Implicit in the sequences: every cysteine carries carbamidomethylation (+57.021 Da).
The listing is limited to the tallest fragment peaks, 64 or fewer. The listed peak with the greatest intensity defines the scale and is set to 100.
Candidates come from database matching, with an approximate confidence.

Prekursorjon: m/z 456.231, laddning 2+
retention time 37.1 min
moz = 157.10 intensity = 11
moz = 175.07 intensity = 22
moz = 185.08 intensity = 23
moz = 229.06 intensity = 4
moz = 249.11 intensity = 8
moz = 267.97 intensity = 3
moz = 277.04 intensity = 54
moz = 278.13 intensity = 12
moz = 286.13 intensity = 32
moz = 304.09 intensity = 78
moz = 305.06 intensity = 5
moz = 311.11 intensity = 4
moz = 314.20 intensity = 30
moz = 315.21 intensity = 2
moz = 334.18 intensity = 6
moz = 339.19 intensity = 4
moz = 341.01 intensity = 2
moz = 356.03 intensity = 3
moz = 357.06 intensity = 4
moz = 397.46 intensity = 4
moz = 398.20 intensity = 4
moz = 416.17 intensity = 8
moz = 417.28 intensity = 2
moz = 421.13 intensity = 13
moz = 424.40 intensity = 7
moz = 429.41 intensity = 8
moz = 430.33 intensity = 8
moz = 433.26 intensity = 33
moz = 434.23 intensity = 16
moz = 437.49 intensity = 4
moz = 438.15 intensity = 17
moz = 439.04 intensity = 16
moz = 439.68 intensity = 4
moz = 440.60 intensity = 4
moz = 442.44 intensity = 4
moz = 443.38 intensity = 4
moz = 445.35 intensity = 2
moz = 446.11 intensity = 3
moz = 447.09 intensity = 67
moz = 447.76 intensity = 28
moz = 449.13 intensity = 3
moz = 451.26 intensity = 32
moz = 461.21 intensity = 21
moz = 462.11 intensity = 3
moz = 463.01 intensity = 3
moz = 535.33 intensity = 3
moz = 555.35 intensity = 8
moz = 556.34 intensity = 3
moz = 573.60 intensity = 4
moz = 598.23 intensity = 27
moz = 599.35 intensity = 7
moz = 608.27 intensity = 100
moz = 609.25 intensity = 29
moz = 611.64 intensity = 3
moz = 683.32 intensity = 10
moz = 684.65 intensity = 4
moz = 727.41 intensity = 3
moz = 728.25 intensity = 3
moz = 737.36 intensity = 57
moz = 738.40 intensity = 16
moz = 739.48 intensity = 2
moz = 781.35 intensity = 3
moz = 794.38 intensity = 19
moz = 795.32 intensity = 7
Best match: AIEFFEGV
Confidence in the match: 0.99
Modified residues: none | Backbone bonds with an ion: 6 of 7 | Protein match: Large ribosomal subunit protein uL23 (rplW, A0A0U3FNA4) | Location: 89-96 | Species: Eubacterium limosum | Stretches of unproven order: A1-I2
Ion assignments: 157.10 is a2 or y2-H2O; 175.07 is y2; 185.08 is b2; 286.13 is a3; 304.09 is y3; 314.20 is b3; 447.09 is precursor-H2O(2+); 451.26 is y4; 461.21 is b4; 462.11 is b4+i; 598.23 is y5; 599.35 is y5+i; 608.27 is b5; 609.25 is b5+i; 737.36 is b6; 738.40 is b6+i; 794.38 is b7; 795.32 is b7+i

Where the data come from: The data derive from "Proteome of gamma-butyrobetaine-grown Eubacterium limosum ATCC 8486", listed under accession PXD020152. Species sampled: Eubacterium limosum. Proteome of Eubacterium limosum grown on gamma-butyrobetaine to identify enzymes for its demethylation. Four biological replicate cultures were analyzed; comparison to lactate-grown cells comes from earlier datasets. Sample conditions: strain: ATCC 8486; genome: CP019962.1; material: cells; treatment: gamma-butyrobetaine as growth substrate; dose: 50 mM; medium: defined anaerobic low salt medium. Cleavage enzyme: trypsin. Instrument of acquisition: Orbitrap Fusion. The fragment scans are low resolution (about ±0.5 m/z).